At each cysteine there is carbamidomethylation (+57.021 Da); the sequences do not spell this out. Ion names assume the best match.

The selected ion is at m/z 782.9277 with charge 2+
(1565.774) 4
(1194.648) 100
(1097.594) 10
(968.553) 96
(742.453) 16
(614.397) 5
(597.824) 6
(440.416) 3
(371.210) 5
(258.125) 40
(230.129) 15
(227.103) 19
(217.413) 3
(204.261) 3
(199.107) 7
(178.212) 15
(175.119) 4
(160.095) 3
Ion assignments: y1 (175.119) | int(PE-CO) (199.107) | int(PE) (227.103) | a2 (230.129) | b2 (258.125) | b3 (371.210) | y12 2+ (597.824) | y6 (614.397) | y8 (742.453) | y10 (968.553) | y11 (1097.594) | y12 (1194.648)
Candidate peptides:
  WALPEPEGAAALALR (0.99)
Mods: none | Chemical formula: C72H113N19O20 | Calculated mass: 1563.8409 Da | Error: -0.1 ppm | Explained intensity: 91% | Protein: Vacuolar protein sorting-associated protein 13D (LOC113504679, A0A7E5WRG5) | Observed mass: 1563.841 Da

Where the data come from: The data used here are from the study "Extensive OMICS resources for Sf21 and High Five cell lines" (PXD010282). Organisms in this study: Spodoptera frugiperda and Trichoplusia ni. Experimental condition: strain: High Five; material: cells; extract: tryptic peptides, high pH reversed-phase prefractionated; method: MaxQuant Andromeda peak list, HCD FTMS. Proteolysis: trypsin. Fragment m/z values are singly charged equivalents where a charge could be assigned, and as recorded otherwise.